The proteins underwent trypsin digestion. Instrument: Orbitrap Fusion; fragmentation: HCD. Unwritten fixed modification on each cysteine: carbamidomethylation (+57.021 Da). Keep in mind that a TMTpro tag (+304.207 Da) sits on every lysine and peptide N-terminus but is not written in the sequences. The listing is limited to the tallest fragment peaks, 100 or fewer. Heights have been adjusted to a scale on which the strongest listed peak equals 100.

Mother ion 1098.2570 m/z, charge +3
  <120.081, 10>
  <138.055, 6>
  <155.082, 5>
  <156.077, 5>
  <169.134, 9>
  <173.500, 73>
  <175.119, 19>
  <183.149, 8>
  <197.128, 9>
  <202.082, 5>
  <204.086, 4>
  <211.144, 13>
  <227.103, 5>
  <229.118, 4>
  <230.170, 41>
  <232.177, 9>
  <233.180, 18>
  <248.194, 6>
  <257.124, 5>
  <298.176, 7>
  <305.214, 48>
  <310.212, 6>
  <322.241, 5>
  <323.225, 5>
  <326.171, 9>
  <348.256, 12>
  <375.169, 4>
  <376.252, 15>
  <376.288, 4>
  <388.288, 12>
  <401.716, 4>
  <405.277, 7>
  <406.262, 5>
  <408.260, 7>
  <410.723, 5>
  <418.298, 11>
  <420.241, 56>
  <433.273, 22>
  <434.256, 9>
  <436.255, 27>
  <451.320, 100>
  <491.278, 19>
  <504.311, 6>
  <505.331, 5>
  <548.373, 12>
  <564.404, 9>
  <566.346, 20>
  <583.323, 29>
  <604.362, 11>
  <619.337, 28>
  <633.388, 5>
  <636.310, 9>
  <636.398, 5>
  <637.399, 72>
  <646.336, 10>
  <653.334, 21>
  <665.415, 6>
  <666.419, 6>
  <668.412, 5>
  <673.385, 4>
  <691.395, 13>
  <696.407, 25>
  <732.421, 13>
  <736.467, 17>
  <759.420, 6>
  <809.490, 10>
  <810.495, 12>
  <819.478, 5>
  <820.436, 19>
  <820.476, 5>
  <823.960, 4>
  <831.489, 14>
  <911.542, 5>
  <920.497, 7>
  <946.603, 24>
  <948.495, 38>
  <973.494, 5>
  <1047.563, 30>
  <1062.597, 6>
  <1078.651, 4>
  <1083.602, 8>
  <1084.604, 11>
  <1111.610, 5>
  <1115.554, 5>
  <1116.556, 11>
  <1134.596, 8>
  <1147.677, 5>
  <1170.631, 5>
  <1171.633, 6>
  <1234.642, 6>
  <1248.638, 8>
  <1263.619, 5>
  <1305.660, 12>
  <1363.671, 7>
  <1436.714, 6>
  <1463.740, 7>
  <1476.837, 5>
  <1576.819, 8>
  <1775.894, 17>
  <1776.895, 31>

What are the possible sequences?
1. ADLSEQVSNGPVESVTLDNSPLVWK (prob. 0.99)

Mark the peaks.
451.320,y1
637.399,y2
736.467,y3
946.603,y5
1147.677,y7
1476.837,y10
376.252,b1
491.278,b2
604.362,b3
691.395,b4
820.436,b5
948.495,b6
1047.563,b7
1134.596,b8
1248.638,b9
1305.660,b10
673.385,b4-H2O
348.256,a1
920.497,a6
298.176,internal-SPL
310.212,internal-PLV
326.171,internal-PVE
305.214,tag ion

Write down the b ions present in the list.
b1, b2, b3, b4, b5, b6, b7, b8, b9 and b10.

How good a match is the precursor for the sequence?
Using the theoretical m/z of 1098.2567, one obtains an error of +0.2 ppm.

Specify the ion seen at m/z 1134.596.
The peak at m/z 1134.596 comes from b8, that is, the first 8 residues (ADLSEQVS), charge 1+.

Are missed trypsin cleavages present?
None were missed.